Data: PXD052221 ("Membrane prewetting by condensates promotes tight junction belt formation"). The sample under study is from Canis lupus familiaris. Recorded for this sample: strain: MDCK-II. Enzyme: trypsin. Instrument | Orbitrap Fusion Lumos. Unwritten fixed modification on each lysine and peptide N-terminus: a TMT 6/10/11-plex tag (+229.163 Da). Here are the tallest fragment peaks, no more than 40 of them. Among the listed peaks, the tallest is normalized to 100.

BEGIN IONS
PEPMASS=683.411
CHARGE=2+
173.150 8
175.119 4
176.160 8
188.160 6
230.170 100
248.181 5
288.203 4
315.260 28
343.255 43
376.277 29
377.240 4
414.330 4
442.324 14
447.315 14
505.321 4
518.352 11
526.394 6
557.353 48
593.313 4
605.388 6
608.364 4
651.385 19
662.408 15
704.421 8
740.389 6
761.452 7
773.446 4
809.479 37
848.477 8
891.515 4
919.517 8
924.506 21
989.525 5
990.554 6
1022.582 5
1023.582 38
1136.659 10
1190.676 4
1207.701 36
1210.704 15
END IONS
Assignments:
230.170,cleaved tag
315.260,a1
343.255,b1
376.277,y1
414.330,a2
442.324,b2
447.315,y2
518.352,y3
557.353,b3
605.388,y4
662.408,y5
704.421,b4
761.452,b5
809.479,y6
848.477,b6
891.515,a7
919.517,b7
924.506,y7
990.554,b8
1023.582,y8
Assignment: LVDFGSAAK
Confidence in the match: secure, 99%
Modified residues: only the fixed ones
Chemical formula: C57[13C]8H106N12[15N]2O17
Theoretical neutral mass: 1364.8069 Da
Matched intensity: 74%
Bonds covered: 8 of 8